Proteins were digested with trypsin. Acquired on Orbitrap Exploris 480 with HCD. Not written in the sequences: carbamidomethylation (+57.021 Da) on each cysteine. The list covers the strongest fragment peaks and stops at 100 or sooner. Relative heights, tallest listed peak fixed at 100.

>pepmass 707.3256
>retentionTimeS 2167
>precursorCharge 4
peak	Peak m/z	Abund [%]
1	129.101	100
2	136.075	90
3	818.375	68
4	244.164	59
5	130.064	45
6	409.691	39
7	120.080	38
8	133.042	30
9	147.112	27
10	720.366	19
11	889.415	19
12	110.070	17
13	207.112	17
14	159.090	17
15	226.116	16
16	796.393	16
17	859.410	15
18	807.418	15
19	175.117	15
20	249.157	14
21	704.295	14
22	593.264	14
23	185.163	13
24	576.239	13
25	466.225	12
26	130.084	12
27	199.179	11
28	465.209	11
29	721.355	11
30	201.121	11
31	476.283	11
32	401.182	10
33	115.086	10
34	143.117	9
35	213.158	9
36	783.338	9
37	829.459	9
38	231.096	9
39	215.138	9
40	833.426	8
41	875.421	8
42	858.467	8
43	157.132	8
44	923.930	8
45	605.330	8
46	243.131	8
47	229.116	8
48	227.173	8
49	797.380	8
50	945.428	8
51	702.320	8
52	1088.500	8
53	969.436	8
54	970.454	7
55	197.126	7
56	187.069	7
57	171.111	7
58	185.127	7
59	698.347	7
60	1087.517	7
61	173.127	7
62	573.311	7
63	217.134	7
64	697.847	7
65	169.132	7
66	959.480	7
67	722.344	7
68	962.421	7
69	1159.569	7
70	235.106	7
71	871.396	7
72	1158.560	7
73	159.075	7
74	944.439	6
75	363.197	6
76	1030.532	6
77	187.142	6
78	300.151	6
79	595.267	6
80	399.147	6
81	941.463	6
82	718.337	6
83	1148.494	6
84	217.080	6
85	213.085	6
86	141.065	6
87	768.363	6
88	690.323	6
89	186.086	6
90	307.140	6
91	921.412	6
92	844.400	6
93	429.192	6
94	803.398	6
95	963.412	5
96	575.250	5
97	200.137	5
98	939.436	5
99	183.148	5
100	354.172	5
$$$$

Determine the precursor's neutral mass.
First m/z − 1.00728, then × 4: 2825.273 Da.

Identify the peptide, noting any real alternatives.
AYEIKDISGYTHGVGWCAPQQGTCK - 90%

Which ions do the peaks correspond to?
y1 at 147.112 | y2 at 307.140 | y4 at 465.209 | y5 at 593.264 | y7 at 818.375 | y7(2+) at 409.691 | y8 at 889.415 | b2 at 235.106 | b5 at 605.330 | b7 at 833.426 | b13(2+) at 718.337 | b15(2+) at 796.393 | b17(2+) at 969.436 | y1-18 at 129.101 | y1-17 at 130.084 | y5-18 at 575.250 | y5-17 at 576.239 | y6-17 at 704.295 | y7-17(2+) at 401.182 | y8-18 at 871.396 | b9-18 at 959.480 | a2 at 207.112 | internal-PQQ at 354.172 | imm(H) at 110.070 | imm(C(cam)) at 133.042 | imm(Y) at 136.075 | imm(W) at 159.090

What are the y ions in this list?
y1, y2, y4, y5, y7 and y8.

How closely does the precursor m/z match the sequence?
The computed m/z is 707.3298; the error is therefore -6.0 ppm.